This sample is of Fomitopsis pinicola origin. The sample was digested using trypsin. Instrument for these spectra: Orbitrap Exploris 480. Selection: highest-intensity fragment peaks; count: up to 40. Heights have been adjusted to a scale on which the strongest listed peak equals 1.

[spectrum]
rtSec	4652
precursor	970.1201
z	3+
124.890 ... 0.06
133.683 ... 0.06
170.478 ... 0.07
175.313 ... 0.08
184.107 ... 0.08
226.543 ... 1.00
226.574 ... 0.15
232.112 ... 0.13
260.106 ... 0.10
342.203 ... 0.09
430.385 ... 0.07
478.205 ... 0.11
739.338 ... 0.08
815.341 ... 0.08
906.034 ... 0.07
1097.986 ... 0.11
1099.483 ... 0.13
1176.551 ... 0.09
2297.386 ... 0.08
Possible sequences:
* QMLLDIYTTSINSDHLGENDAVNGC(cam)K - uncertain, 60%
* another sequence or form - uncertain, 40%
Ions assigned: [(232.112, "a2+"), (260.106, "b2+"), (342.203, "LLD internal"), (478.205, "y4+"), (815.341, "y15++"), (1097.986, "y20++"), (1176.551, "y11+")]